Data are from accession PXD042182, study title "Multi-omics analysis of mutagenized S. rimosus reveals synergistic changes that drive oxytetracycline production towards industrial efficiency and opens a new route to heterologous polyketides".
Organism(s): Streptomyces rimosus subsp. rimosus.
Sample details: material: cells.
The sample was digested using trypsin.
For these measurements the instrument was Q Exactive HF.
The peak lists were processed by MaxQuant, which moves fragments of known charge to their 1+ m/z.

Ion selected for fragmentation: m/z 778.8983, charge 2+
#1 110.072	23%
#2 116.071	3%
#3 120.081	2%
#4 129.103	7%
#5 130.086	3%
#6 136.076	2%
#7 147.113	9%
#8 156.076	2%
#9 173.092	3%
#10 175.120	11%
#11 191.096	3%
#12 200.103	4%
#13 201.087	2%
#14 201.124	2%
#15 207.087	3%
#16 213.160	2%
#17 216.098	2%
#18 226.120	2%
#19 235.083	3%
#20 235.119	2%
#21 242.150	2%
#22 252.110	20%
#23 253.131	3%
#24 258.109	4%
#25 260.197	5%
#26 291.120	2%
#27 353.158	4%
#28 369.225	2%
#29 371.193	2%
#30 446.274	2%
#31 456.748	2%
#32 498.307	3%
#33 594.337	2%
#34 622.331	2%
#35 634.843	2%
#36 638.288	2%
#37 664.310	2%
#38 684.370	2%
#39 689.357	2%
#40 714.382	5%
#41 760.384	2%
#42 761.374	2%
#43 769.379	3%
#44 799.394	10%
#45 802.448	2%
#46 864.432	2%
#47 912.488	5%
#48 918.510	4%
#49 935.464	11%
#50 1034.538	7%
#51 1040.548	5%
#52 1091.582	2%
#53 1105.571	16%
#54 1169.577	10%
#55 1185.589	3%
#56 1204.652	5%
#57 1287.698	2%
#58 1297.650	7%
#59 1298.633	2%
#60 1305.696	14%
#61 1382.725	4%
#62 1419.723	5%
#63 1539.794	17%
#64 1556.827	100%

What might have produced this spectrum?
HNTVAVATVC[Carbamidomethyl]ESLR
Certainty: 0.99
Next best: nothing close

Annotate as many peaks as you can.
175.120: y_1
664.310: y_5
864.432: y_7
935.464: y_8
1034.538: y_9
1105.571: y_10
1204.652: y_11
1305.696: y_12
1419.723: y_13
252.110: b_2
353.158: b_3
622.331: b_6
235.083: b_2-NH3
594.337: a_6
242.150: int. AVA
110.072: imm H